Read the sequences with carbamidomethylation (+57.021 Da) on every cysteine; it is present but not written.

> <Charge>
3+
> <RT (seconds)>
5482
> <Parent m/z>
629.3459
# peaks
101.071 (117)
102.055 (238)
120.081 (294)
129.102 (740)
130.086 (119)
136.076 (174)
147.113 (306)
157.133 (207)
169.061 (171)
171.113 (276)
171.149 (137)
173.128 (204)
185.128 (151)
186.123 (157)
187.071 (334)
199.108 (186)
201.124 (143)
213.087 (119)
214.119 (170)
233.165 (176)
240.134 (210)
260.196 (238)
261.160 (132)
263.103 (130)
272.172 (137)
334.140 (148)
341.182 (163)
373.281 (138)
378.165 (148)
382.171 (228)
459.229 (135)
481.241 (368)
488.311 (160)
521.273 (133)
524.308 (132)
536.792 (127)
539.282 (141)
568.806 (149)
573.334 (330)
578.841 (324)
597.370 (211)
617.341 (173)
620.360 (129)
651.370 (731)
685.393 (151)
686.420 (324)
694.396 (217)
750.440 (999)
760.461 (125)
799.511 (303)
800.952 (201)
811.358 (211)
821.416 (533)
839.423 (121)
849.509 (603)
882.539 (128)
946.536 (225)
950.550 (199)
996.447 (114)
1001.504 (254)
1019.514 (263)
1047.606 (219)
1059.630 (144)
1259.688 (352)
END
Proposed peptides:
1. EGVNVKPDPTVVYDILK | near certain
Formula: C86H140N20O27
Backbone bonds with an ion: 13 of 16
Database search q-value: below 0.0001
Matched peaks: 147.11 is y1+; 260.20 is y2+; 373.28 is y3+; 488.31 is y4+; 651.37 is y5+; 750.44 is y6+; 849.51 is y7+; 950.55 is y8+; 1047.61 is y9+; 524.31 is y9++; 1259.69 is y11+; 694.40 is y12++; 800.95 is y14++; 187.07 is b2+; 839.42 is b8+; 568.81 is b11++; 129.10 is y1-H2O+; 130.09 is y1-NH3+; 685.39 is y12-H2O++; 169.06 is b2-H2O+; 382.17 is b4-H2O+; 481.24 is b5-H2O+; 821.42 is b8-H2O+; 1019.51 is b10-H2O+; 102.06 is a1+; 173.13 is internal-TV-CO; 186.12 is internal-VN-CO; 201.12 is internal-TV; 213.09 is internal-PD; 214.12 is internal-VN; 341.18 is internal-KPD; 378.17 is internal-VYD; 136.08 is Y immonium
Looks chimeric with: TPLM(+15.99)LLSTLPR [z=2] - 199.11 is b2+; 272.17 is y2+; 459.23 is b4+; 573.33 is y5+; 686.42 is y6+; 946.54 is y8+; 1059.63 is y9+

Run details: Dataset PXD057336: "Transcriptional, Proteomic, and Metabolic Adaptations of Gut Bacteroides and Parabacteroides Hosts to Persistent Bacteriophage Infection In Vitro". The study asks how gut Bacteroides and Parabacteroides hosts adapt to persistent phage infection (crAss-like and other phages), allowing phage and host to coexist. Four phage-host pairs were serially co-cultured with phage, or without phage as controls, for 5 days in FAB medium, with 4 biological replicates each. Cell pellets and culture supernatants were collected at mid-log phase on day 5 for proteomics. Digested with trypsin. Acquisition details: instrument Orbitrap Exploris 480, fragmentation HCD.